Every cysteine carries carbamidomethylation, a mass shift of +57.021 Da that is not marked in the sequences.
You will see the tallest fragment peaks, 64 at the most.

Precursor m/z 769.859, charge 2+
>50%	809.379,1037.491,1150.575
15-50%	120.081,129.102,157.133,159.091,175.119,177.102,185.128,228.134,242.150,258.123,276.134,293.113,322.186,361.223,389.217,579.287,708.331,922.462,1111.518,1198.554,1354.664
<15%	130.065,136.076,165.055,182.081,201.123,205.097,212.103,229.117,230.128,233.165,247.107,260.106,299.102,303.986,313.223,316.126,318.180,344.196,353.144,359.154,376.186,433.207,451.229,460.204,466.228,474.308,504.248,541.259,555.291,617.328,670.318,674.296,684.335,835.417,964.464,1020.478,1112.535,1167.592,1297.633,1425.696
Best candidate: ASAETVDPASLWEY (fairly high)
Modifications: none | Elemental formula: C69H99N15O25 | Theoretical neutral mass: 1537.6937 Da | Share of listed intensity explained: 13% | Bond coverage: 4 of 13 | Source protein: Fascin (FSCN1, Q16658) | Location: 480-493 | Organism: Homo sapiens | Measured neutral mass: 1537.703 Da | Residues whose order the peaks leave open: A1-E4, V6-D7, P8-E13
Labelled peaks:
| m/z | ion |
|---|---|
| 136.076 | imm Y |
| 159.091 | imm W |
| 182.081 | y1+ |
| 212.103 | b3-H2O+ |
| 293.113 | y2-H2O+ |
| 359.154 | b4+ |
| 460.204 | b5+ |
| 541.259 | b6-H2O+ |
| 674.296 | b7+ |

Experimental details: The sample was prepared from Homo sapiens. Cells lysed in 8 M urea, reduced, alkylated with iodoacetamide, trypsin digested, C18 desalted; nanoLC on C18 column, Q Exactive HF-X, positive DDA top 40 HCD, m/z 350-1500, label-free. Proteins were proteolysed with trypsin. Peptide fragmentation: HCD.